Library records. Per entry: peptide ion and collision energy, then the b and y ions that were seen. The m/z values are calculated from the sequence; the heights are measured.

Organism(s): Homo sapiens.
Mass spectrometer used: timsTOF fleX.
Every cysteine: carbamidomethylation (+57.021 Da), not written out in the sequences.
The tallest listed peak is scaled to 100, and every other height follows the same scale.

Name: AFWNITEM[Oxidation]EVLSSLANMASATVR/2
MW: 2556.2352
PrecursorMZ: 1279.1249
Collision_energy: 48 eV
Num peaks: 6
604.341 100 y6
862.409 69 b7
920.462 79 y9
1009.445 29 b8
1033.546 52 y10
1120.578 88 y11

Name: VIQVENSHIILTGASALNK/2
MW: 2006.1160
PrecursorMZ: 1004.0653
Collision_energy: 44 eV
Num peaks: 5
874.499 61 y9
907.463 48 b8
987.583 80 y10
1020.547 100 b9
1100.667 70 y11

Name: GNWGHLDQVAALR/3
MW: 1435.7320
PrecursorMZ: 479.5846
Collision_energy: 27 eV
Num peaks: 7
504.238 98 b9++
633.341 23 y11++
885.515 88 y8
908.401 52 b8
1007.469 69 b9
1022.574 21 y9
1079.596 100 y10

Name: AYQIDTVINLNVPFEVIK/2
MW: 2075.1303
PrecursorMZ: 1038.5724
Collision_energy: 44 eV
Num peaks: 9
363.166 83 b3
732.429 31 y6
791.393 34 b7
904.477 51 b8
945.540 100 y8
1018.520 13 b9
1058.625 14 y9
1131.604 78 b10
1172.667 68 y10

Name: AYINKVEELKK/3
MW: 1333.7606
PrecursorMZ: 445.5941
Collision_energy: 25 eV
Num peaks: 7
590.330 26 b5
818.441 5 b7
873.540 5 y7
947.483 23 b8
987.583 100 y8
1060.567 5 b9
1100.667 6 y9

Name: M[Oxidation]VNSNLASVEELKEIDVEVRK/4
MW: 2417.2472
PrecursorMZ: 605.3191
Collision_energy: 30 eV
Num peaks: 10
562.229 82 b5
746.350 100 b7
833.382 44 b8
836.959 53 y14++
837.424 97 b15++
872.478 36 y15++
929.020 60 y16++
986.042 13 y17++
987.547 42 y8
1115.642 66 y9